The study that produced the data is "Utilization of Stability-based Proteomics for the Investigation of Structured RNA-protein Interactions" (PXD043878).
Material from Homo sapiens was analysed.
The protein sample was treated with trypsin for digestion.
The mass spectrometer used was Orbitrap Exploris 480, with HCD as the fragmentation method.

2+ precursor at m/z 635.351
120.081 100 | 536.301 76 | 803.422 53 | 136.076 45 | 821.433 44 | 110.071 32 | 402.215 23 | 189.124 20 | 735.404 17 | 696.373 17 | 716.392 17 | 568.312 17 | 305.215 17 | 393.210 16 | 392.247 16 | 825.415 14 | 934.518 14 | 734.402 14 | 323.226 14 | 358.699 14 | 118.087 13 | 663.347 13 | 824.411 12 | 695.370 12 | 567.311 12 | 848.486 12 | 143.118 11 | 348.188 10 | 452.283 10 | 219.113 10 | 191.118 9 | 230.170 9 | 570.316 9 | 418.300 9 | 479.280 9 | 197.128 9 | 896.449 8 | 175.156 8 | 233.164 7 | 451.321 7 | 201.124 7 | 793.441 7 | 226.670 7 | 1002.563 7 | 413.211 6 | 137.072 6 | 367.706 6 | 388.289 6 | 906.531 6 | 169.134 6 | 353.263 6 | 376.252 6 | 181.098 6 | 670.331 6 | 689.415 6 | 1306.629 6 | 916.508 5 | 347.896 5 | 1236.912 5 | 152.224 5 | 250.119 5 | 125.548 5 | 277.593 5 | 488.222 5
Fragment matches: y1 at 118.087, y2 at 189.124, b1 at 392.247, b2 at 479.280, b3 at 536.301, b5 at 734.402, b6 at 821.433, b7 at 934.518, b5-H2O at 716.392, b6-H2O at 803.422, b7-H2O at 916.508, a6 at 793.441, int. FA-CO at 191.118, int. SL at 201.124, int. FA at 219.113, imm. F at 120.081, intact tag at 305.215
Peptide: [+304.2071]-SSGPTSLFAV 99%
Elemental formula: C51[13C]7H93N11[15N]2O18; Calculated mass: 1268.6937 Da; Bonds covered: 8 of 9; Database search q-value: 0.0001; Precursor neutral mass: 1268.687 Da; Specificity: one end was not made by the enzyme